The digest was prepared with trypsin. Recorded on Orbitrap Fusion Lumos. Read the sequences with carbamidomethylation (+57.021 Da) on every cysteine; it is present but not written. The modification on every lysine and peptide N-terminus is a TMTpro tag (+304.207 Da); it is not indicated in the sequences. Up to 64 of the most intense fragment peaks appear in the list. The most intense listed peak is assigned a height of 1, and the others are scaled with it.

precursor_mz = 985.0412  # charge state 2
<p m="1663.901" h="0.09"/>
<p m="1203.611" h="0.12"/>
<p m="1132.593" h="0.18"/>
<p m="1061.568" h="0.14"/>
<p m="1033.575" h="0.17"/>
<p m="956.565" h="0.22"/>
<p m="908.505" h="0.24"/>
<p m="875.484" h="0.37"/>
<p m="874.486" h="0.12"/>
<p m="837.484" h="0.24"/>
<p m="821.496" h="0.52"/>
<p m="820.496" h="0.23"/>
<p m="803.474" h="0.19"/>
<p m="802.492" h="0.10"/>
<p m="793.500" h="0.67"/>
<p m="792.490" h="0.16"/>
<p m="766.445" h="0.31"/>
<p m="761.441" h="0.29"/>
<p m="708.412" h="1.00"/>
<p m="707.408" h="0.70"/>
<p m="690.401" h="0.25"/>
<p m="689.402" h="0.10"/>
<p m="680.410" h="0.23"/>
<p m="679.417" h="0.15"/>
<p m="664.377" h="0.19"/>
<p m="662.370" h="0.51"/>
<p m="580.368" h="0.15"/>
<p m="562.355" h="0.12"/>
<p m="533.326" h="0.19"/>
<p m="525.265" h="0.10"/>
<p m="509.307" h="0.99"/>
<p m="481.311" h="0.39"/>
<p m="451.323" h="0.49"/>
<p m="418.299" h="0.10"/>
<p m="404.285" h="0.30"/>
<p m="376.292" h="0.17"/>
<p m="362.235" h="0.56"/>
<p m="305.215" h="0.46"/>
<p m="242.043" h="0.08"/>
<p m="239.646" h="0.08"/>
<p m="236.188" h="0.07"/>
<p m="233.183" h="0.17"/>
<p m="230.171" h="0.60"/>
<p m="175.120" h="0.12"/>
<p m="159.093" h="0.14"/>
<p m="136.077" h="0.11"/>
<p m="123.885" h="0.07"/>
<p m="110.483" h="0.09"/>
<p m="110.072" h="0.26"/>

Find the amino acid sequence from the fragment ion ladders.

Precursor: m/z 985.0412; charge: 2+; neutral mass: 1968.068 Da.

y series from the C-terminal end, starting value H2O + H+ (19.018):
y1 451.323: +432.305 = K(+304.21)
y2 580.368: +129.045 = E
y3 766.445: +186.077 = W
y4 837.484: +71.039 = A
Last y -> MH+ (whole peptide): 1131.59 = a gap, left open

Take a proton (1.007) as the start and read the b series from the N-terminus:
b1 404.285: +403.278 = V with the terminal +304.21
b2 533.326: +129.041 = E
b3 662.370: +129.044 = E
b4 761.441: +99.071 = V
b5 875.484: +114.043 = N
b6 1061.568: +186.084 = W
b7 1132.593: +71.025 = A

Matched to VEEVNWAAWEK, 1968.060 Da calc.

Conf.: 99%
Matched peaks: 451.323: y_1+, 580.368: y_2+, 766.445: y_3+, 837.484: y_4+, 404.285: b_1+, 533.326: b_2+, 662.370: b_3+, 761.441: b_4+, 875.484: b_5+, 1061.568: b_6+, 1132.593: b_7+, 562.355: y_2-H2O+, 376.292: a_1+, 1033.575: a_6+, 159.093: immonium W, 305.215: intact tag